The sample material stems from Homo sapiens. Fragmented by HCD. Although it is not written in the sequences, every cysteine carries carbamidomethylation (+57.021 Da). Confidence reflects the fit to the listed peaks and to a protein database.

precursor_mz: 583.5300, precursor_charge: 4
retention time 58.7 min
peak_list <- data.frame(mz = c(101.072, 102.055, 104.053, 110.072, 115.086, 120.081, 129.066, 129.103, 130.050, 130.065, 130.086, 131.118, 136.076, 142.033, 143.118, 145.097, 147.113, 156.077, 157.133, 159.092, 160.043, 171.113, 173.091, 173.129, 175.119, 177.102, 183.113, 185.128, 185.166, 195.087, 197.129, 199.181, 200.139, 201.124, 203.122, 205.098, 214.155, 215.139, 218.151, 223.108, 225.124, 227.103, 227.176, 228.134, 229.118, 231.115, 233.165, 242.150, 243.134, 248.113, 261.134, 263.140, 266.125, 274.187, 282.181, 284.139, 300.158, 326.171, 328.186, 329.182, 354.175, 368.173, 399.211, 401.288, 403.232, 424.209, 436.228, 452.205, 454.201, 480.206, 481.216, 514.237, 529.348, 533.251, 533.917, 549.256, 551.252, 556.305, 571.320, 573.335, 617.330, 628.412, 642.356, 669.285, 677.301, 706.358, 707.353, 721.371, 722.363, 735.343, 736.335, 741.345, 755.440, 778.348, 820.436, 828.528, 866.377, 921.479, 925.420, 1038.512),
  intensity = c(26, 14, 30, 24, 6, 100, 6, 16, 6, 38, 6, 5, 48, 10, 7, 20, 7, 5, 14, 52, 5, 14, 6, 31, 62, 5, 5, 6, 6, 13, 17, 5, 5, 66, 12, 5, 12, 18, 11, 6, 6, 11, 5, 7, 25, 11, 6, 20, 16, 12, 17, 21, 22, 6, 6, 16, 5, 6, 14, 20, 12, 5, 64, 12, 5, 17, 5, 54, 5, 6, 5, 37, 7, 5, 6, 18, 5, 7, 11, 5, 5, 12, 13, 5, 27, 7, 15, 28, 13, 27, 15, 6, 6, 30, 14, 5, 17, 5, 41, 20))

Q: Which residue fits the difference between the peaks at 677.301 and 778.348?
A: The gap comes to 101.047. The residue that fits is threonine (T), residue mass 101.048.

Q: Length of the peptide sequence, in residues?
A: 19 residues long.

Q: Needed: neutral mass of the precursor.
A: Using (m/z − 1.00728) × 4, the mass is 2330.091 Da.

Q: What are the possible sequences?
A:
1) HGAWPWMVSLQIFTYN(deam)SHR (good, 90%)

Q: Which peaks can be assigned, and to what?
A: Q immonium (101.07), M immonium (104.05), H immonium (110.07), F immonium (120.08), int GA (129.07), Y immonium (136.08), W immonium (159.09), int SL-CO (173.13), y1 (175.12), int SL-H2O (183.11), b2 (195.09), int SL (201.12), int MV-CO (203.12), int LQ-CO (214.16), int MV (231.12), int LQ (242.15), b3-H2O (248.11), b3 (266.13), int WP (284.14), int SLQ (329.18), b6++ (368.17), y3 (399.21), a4 (424.21), b4 (452.21), y4 (514.24), b5 (549.26), y5 (677.30), b6 (735.34), y6 (778.35), b7 (866.38), y7 (925.42), y8 (1038.51)

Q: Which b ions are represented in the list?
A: b2, b3, b4, b5, b6 and b7.